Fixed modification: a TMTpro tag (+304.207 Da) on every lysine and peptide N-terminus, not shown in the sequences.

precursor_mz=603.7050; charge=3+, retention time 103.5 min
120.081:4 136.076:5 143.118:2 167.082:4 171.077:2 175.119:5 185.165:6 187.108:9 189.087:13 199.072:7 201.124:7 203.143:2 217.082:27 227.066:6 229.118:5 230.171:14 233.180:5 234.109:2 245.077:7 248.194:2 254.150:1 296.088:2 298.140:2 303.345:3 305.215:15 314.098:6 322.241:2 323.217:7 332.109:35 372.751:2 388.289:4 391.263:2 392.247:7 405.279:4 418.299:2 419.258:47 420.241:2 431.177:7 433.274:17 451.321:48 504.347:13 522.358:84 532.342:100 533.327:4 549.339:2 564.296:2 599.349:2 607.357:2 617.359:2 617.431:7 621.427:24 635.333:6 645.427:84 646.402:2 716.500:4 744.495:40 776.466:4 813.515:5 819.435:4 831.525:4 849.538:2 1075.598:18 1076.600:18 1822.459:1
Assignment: NILVSEDLVAK (prob. 99%)
Mods: only the fixed ones; Formula: C69[13C]14H143N15[15N]4O24; Monoisotopic mass: 1808.0904 Da; Precursor mass error: +1.5 ppm; Share of listed intensity explained: 82%; Bond coverage: 10 of 10; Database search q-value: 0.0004; From protein: Megakaryocyte-associated tyrosine-protein kinase (Matk, P41243); Organism: Rattus norvegicus
Annotation: 532.342 (b2), 522.358 (y2), 645.427 (b3), 451.321 (y1), 419.258 (b1), 744.495 (b4), 332.109 (int(SED)), 217.082 (int(SE)), 621.427 (y3), 1075.598 (b7), 1076.600 (b7+i), 305.215 (cleaved tag), 189.087 (int(SE-CO)), 504.347 (a2), 187.108 (int(VS)), 245.077 (int(ED)), 199.072 (int(SE-H2O)), 431.177 (int(VSED)), 617.431 (a3), 201.124 (int(DL-CO)), 314.098 (int(SED-H2O)), 227.066 (int(ED-H2O)), 229.118 (int(DL)), 813.515 (b5-H2O), 831.525 (b5), 716.500 (y4-H2O), 849.538 (y5), 391.263 (a1)

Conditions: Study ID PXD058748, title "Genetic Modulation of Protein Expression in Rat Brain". Sample from Rattus norvegicus. The sample: material: whole brain. Peptides were produced with trypsin as the protease. Spectra from Orbitrap Fusion, fragmentation method HCD.